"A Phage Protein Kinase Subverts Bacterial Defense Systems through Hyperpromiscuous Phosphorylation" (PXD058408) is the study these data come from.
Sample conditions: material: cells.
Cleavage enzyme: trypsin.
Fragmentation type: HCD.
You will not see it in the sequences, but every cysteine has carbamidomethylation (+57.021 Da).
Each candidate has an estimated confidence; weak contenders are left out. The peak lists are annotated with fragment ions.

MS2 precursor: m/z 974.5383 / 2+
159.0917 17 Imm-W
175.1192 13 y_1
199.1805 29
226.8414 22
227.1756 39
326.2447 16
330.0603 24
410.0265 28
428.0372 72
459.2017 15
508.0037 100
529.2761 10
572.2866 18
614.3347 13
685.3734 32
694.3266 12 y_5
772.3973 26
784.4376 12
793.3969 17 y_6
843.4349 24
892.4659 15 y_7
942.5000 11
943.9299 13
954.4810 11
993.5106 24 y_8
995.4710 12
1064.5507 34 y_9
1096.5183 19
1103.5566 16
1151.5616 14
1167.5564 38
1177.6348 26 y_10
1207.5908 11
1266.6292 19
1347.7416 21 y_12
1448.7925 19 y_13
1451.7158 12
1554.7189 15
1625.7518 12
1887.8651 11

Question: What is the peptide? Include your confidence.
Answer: LSLWTGLLATVVYNQNR, strong

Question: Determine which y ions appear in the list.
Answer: y1, y5, y6, y7, y8, y9, y10, y12 and y13.

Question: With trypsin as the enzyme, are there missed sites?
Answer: None present.